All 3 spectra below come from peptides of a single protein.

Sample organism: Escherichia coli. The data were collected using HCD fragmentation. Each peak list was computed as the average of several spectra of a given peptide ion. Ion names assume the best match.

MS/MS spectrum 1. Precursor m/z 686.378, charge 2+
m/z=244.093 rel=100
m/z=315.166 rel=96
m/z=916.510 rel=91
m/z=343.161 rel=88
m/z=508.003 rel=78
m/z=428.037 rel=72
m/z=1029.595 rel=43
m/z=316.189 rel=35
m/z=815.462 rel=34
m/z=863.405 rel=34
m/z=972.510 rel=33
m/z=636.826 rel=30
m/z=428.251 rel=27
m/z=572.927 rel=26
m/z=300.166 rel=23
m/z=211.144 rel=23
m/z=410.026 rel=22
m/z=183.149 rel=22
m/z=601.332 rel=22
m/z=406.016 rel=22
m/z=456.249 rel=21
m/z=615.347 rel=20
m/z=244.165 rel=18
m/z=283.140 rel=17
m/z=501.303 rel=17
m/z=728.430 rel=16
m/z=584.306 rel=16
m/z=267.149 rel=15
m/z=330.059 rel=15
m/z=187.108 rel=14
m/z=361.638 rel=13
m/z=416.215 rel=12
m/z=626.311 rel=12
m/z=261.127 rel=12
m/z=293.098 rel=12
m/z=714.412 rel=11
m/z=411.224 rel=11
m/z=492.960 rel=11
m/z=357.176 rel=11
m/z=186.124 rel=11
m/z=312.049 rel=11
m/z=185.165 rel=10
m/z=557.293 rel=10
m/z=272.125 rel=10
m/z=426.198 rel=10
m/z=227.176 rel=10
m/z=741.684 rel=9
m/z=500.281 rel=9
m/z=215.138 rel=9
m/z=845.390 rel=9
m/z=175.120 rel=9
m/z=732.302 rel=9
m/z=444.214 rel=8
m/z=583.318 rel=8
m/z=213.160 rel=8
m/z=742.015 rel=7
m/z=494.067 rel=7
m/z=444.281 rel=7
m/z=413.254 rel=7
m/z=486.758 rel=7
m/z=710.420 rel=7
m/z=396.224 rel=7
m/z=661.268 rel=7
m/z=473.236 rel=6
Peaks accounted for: y3 (316.189) | y4 (444.281) | y5 (501.303) | y6 (615.347) | y7 (728.430) | y8 (815.462) | y9 (916.510) | y10 (1029.595) | b3 (244.093) | b4 (343.161) | b5 (456.249) | b6 (557.293) | y7-H2O (710.420) | b7-H2O (626.311) | a4 (315.166) | a5 (428.251) | int(GDV) (272.125) | int(NGK) (300.166) | int(LNGK) (413.254) | int(TSLN) (416.215)
Candidate peptides:
1. AGDVITSLNGKPIS: almost certain, 99%

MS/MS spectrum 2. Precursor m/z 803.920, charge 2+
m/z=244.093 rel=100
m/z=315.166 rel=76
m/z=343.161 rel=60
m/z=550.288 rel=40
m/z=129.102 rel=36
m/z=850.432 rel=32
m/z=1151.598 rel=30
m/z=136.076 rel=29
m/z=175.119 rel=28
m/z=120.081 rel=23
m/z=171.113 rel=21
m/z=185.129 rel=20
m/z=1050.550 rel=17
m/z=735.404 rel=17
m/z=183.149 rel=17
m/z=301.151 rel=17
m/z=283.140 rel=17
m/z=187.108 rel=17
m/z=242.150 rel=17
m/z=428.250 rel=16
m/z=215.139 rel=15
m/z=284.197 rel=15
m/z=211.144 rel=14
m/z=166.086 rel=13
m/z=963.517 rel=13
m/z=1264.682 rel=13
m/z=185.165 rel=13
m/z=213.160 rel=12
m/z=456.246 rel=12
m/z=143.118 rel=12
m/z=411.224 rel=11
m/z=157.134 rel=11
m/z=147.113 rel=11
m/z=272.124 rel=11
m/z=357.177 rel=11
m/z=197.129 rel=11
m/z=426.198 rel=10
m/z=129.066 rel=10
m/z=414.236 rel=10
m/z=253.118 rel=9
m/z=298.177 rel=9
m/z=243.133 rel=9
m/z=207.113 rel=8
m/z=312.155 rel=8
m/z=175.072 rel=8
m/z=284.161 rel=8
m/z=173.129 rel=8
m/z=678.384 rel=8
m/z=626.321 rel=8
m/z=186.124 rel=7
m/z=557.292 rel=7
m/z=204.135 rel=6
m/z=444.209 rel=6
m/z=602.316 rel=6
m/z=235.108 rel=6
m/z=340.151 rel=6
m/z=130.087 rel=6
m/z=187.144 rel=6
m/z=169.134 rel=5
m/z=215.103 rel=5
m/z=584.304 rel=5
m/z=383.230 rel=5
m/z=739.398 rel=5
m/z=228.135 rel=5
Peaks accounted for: y1 (166.086) | y2 (253.118) | y3 (340.151) | y5 (550.288) | y6 (678.384) | y7 (735.404) | y8 (850.432) | y9 (963.517) | y10 (1050.550) | y11 (1151.598) | y12 (1264.682) | b2 (129.066) | b3 (244.093) | b4 (343.161) | b5 (456.246) | b6 (557.292) | y2-H2O (235.108) | b7-H2O (626.321) | b8-H2O (739.398) | a4 (315.166) | a5 (428.250) | int(SS) (175.072) | int(PI-CO) (183.149) | int(VI-CO) (185.165) | int(GK) (186.124) | int(DV-CO) (187.108) | int(IT-CO) (187.144) | int(IT-H2O) (197.129) | int(PI) (211.144) | int(VI) (213.160) | int(DV) (215.103) | int(IT) (215.139) | int(GDV) (272.124) | int(PIS) (298.177) | int(N(+0.98)GK) (301.151) | int(LN(+0.98)GK) (414.236) | imm. F (120.081)
Candidate peptides:
1. AGDVITSLN(+0.98)GKPISSF: almost certain, 99%

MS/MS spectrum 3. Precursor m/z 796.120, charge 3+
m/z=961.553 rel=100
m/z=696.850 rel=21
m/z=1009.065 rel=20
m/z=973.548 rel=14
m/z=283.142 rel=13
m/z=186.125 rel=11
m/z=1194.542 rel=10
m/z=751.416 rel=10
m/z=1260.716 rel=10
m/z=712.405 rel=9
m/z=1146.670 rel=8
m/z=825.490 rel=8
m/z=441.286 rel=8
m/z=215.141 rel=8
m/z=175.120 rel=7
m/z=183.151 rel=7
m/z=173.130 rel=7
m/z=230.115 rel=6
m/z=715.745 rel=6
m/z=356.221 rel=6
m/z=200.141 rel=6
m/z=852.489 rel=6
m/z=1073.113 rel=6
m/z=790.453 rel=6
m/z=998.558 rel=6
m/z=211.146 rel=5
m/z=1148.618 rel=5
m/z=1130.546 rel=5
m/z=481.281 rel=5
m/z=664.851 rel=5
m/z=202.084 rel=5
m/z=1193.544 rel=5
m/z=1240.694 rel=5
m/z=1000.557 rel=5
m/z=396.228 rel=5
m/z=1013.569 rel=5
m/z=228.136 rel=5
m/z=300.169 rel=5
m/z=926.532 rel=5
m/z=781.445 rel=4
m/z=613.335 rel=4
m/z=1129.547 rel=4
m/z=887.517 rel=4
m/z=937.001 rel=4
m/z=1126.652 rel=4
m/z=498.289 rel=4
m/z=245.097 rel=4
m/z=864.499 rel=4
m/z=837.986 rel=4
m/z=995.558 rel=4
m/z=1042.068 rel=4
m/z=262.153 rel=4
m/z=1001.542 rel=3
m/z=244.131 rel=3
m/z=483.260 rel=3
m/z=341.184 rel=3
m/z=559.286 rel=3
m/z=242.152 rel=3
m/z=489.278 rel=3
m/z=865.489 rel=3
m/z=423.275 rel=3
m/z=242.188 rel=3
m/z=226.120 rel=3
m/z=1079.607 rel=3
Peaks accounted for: y1 (175.120) | y7 (751.416) | y8 (864.499) | y9 (961.553) | y9++ (481.281) | y11 (1146.670) | y12 (1260.716) | y15++ (781.445) | y16++ (837.986) | y17++ (887.517) | y19++ (973.548) | y20++ (1009.065) | y21++ (1073.113) | y21+++ (715.745) | b3 (242.152) | b5 (441.286) | b7 (613.335) | b8 (712.405) | b9 (825.490) | b10 (926.532) | b11 (1013.569) | b12 (1126.652) | b13 (1240.694) | y20-NH3++ (1000.557) | b5-H2O (423.275) | b11-H2O (995.558) | parent-NH3+++ (790.453) | int(PI-CO) (183.151) | int(GK) (186.125) | int(KA) (200.141) | int(PI) (211.146) | int(IT) (215.141) | int(LN) (228.136) | int(IK) (242.188) | int(NGK) (300.169) | y8 iso1 (865.489)
Candidate peptides:
1. AGIKAGDVITSLNGKPISSFAALR: almost certain, 99%

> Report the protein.
Periplasmic serine endoprotease DegP (degP, P0C0V0).

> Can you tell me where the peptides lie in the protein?
AGIKAGDVITSLNGKPISSFAALR (328-351), AGDVITSLNGKPIS (332-345), AGDVITSLNGKPISSF (332-347).

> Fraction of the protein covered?
5% of the sequence (24 out of 474 residues).